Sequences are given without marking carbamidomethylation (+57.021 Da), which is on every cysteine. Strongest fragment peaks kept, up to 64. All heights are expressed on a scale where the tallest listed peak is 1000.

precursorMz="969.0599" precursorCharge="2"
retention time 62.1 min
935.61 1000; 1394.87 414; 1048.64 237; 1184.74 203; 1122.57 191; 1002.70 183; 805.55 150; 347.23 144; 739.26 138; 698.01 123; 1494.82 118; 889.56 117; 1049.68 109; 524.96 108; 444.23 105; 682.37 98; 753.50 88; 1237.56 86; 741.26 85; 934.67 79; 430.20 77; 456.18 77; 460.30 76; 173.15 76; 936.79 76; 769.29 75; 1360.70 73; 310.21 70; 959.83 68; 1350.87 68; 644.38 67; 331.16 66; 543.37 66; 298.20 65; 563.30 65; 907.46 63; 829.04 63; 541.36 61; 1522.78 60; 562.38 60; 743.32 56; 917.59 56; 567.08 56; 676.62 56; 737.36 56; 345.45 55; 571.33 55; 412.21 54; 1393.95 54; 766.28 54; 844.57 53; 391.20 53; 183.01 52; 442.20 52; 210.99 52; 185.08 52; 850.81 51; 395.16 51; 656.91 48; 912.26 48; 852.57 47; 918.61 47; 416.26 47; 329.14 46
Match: VLDSGAPIK(+8)IPVGPETLGR(+10)
Confidence in the match: confident
Modifications: a heavy SILAC label on K9 and a heavy SILAC label on R19; Molecular formula: C74[13C]12H147N17[15N]6O26; Matched intensity: 54%; Bonds covered: 9 of 18; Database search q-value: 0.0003; Protein: ATP synthase F(1) complex subunit beta, mitochondrial (ATP5F1B, P06576)
Fragment annotation:
935.61 1000 = y9; 1394.87 414 = y13; 1048.64 237 = y10; 1184.74 203 = y11; 1122.57 191 = none; 1002.70 183 = b10; 805.55 150 = y16++; 347.23 144 = none; 739.26 138 = y7; 698.01 123 = y13++; 1494.82 118 = none; 889.56 117 = b9; 1049.68 109 = y10 iso1; 524.96 108 = y10++; 444.23 105 = a5; 682.37 98 = y6; 753.50 88 = b8; 1237.56 86 = none; 741.26 85 = none; 934.67 79 = none; 430.20 77 = none; 456.18 77 = y4; 460.30 76 = none; 173.15 76 = none; 936.79 76 = y9 iso1; 769.29 75 = none; 1360.70 73 = none; 310.21 70 = b3-H2O; 959.83 68 = none; 1350.87 68 = none; 644.38 67 = none; 331.16 66 = none; 543.37 66 = b6; 298.20 65 = none; 563.30 65 = none; 907.46 63 = none; 829.04 63 = none; 541.36 61 = none; 1522.78 60 = none; 562.38 60 = none; 743.32 56 = none; 917.59 56 = y9-H2O; 567.08 56 = none; 676.62 56 = none; 737.36 56 = none; 345.45 55 = none; 571.33 55 = none; 412.21 54 = none; 1393.95 54 = none; 766.28 54 = none; 844.57 53 = none; 391.20 53 = none; 183.01 52 = none; 442.20 52 = none; 210.99 52 = none; 185.08 52 = y1; 850.81 51 = none; 395.16 51 = none; 656.91 48 = none; 912.26 48 = none; 852.57 47 = none; 918.61 47 = none; 416.26 47 = none; 329.14 46 = none

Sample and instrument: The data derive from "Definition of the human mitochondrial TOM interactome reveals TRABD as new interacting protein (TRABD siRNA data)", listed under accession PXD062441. The material is from Homo sapiens. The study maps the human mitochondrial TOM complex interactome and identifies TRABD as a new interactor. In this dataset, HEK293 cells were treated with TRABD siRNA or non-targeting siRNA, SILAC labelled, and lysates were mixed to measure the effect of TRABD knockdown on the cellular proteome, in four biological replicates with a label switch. Sample details: strain: HEK293 Flp-In T-REx; material: whole cell lysate; medium: SILAC DMEM high glucose with 10% dialyzed FBS; time: 72 h after siRNA transfection; silac mix: TRABD siRNA versus non-targeting siRNA. The peptides result from digestion with trypsin. Note that the data were acquired on Orbitrap Ascend with HCD fragmentation. Fragment tolerance: 0.5 m/z.